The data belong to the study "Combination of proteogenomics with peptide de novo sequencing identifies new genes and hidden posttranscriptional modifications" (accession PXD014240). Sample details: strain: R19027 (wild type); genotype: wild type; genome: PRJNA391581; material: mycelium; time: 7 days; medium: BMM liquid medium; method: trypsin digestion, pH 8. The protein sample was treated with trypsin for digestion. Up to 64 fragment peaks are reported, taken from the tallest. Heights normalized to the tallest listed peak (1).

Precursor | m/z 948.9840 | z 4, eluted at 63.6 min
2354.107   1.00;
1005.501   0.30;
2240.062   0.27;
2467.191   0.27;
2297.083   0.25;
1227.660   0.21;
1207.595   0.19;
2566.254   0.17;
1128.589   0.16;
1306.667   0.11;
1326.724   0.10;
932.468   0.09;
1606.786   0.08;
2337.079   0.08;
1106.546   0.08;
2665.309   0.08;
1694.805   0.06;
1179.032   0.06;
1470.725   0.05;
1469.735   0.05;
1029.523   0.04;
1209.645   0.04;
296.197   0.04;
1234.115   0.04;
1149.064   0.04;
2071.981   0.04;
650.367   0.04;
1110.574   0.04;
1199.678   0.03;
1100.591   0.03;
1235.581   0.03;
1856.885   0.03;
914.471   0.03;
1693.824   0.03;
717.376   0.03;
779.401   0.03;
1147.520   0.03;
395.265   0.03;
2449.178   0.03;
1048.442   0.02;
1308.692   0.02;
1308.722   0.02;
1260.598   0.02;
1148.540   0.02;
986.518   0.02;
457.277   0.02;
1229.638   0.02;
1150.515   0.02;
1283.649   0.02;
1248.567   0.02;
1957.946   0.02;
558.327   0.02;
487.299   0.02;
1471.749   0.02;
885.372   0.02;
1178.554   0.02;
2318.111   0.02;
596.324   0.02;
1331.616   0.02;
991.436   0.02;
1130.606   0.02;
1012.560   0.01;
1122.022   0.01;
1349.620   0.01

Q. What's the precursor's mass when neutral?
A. 3791.907 Da, the result of (m/z minus 1.00728) times 4.

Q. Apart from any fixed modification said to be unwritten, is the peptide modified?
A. Negative.

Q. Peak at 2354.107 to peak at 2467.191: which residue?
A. With a residue mass of 113.084, leucine or isoleucine (L/I) matches the gap of 113.084.

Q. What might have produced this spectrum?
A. SQKLTGSTEPVVVLGGPANTYSHYVTTPEEYAIQR
Estimated probability: 0.99

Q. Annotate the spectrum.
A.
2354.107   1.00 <y21>;
1005.501   0.30 <y8>;
2240.062   0.27 <y19>;
2467.191   0.27 <y22>;
2297.083   0.25 <y20>;
1227.660   0.21 <b12>;
1207.595   0.19 <y10>;
2566.254   0.17 <y23>;
1128.589   0.16 <b11>;
1306.667   0.11 <y11>;
1326.724   0.10 <b13>;
932.468   0.09 <b9>;
1606.786   0.08 <y13>;
2337.079   0.08 <y21-NH3>;
1106.546   0.08 <y9>;
2665.309   0.08 <y24>;
1694.805   0.06 <unassigned>;
1179.032   0.06 <unassigned>;
1470.725   0.05 <unassigned>;
1469.735   0.05 <y12>;
1029.523   0.04 <b10>;
1209.645   0.04 <b12-H2O>;
296.197   0.04 <int PVV>;
1234.115   0.04 <unassigned>;
1149.064   0.04 <unassigned>;
2071.981   0.04 <y17>;
650.367   0.04 <y5>;
1110.574   0.04 <b11-H2O>;
1199.678   0.03 <unassigned>;
1100.591   0.03 <a11>;
1235.581   0.03 <unassigned>;
1856.885   0.03 <y15>;
914.471   0.03 <unassigned>;
1693.824   0.03 <y14>;
717.376   0.03 <unassigned>;
779.401   0.03 <y6>;
1147.520   0.03 <unassigned>;
395.265   0.03 <int PVVV>;
2449.178   0.03 <y22-H2O>;
1048.442   0.02 <unassigned>;
1308.692   0.02 <unassigned>;
1308.722   0.02 <b13-H2O>;
1260.598   0.02 <unassigned>;
1148.540   0.02 <unassigned>;
986.518   0.02 <unassigned>;
457.277   0.02 <b4>;
1229.638   0.02 <unassigned>;
1150.515   0.02 <unassigned>;
1283.649   0.02 <unassigned>;
1248.567   0.02 <unassigned>;
1957.946   0.02 <y16>;
558.327   0.02 <b5>;
487.299   0.02 <y4>;
1471.749   0.02 <unassigned>;
885.372   0.02 <unassigned>;
1178.554   0.02 <unassigned>;
2318.111   0.02 <unassigned>;
596.324   0.02 <unassigned>;
1331.616   0.02 <unassigned>;
991.436   0.02 <unassigned>;
1130.606   0.02 <unassigned>;
1012.560   0.01 <unassigned>;
1122.022   0.01 <unassigned>;
1349.620   0.01 <unassigned>